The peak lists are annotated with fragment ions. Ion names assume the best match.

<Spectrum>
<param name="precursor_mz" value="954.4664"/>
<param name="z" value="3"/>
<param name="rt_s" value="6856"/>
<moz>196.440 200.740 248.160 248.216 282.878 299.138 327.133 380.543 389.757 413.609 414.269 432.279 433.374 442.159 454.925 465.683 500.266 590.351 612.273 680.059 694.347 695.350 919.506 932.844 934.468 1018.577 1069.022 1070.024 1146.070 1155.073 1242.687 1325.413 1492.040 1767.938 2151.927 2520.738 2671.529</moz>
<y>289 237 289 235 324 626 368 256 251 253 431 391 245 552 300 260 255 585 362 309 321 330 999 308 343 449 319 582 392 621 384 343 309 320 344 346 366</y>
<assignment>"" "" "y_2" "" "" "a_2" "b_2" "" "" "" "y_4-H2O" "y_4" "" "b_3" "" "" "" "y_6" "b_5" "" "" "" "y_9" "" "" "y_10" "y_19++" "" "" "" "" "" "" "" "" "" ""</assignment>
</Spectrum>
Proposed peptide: YYDLGLPYRDQTDDQVTIDSALATK
Confidence: 0.90
Mods: none
Theoretical neutral mass: 2860.3767 Da
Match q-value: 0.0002
Protein match: isocitrate dehydrogenase (NADP(+)) (IDH2, A0A671WT70)
Protein positions: 172-196
Neutral mass: 2860.377 Da
Order not fixed by the main ion series: L4-G5, P7-Q15, T17-D19, S20-A21, L22-A23, T24-K25

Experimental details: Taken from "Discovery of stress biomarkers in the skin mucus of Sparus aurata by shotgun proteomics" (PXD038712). The biological source of the sample is Sparus aurata. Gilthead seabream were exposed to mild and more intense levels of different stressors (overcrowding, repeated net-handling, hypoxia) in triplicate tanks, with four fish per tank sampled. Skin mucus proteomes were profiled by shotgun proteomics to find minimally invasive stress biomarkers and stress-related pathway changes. The sample: material: skin mucus; treatment: hypoxia. The proteins were cleaved with trypsin. Instrument of acquisition: Q Exactive.